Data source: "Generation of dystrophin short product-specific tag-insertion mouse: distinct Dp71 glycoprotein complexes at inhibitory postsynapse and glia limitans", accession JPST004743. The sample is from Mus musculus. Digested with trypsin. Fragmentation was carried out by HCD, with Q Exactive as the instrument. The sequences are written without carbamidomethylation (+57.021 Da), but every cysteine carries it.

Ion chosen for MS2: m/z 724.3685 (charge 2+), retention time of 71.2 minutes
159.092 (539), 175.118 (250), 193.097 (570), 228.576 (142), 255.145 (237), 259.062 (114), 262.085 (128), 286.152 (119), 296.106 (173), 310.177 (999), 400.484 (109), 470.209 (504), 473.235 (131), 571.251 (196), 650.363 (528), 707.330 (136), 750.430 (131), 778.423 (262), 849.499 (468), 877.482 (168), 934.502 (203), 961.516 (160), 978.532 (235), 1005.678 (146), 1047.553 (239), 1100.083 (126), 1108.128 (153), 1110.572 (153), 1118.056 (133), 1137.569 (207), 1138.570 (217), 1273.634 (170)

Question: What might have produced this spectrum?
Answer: GPRPLEQVTCYK
Chance of being right: 0.90

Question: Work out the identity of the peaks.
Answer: 262.085 [internal-TC], 310.177 [y2], 470.209 [y3], 571.251 [y4], 650.363 [b6], 750.430 [a7], 778.423 [b7], 849.499 [a8], 877.482 [b8], 961.516 [b9-NH3], 978.532 [b9], 1110.572 [a10], 1137.569 [y9], 1138.570 [b10]

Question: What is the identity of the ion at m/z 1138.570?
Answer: You are looking at b10 at m/z 1138.570, which corresponds to the first 10 residues (GPRPLEQVTC), charge 1+.